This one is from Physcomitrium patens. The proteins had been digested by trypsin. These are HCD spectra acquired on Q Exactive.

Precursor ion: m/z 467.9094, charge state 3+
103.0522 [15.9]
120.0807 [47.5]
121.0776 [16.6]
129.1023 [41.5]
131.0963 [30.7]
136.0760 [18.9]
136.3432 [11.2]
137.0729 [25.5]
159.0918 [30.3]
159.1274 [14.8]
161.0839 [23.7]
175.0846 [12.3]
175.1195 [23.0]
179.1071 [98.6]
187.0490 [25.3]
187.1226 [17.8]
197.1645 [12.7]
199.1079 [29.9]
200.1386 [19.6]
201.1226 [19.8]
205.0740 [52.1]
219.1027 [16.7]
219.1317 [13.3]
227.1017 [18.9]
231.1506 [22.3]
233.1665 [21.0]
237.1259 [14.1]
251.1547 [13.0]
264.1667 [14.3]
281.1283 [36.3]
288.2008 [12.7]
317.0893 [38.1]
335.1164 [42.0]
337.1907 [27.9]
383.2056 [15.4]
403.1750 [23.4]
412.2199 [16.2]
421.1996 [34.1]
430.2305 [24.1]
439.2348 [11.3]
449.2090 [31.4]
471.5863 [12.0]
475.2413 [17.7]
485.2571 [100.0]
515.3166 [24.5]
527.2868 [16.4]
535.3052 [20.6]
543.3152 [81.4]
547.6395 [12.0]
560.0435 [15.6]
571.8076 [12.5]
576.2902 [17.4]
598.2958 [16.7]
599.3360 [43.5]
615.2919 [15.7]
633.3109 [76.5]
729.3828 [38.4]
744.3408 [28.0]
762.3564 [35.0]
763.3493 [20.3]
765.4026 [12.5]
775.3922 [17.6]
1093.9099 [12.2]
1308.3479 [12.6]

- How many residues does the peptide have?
  Peptide length = 12 residues.

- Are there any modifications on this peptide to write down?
  No.

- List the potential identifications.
  KVSDLPEGTNWR, 99%

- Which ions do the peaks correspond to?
  159.0918 immonium W, 175.1195 y1, 412.2199 b4-H2O, 421.1996 y7-H2O++, 430.2305 b4, 475.2413 y3, 515.3166 a5, 543.3152 b5, 576.2902 y4, 633.3109 y5, 744.3408 y6-H2O, 762.3564 y6

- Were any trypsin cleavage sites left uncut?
  The enzyme failed to cut after K1, giving a count of 1.

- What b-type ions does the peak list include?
  b4 and b5.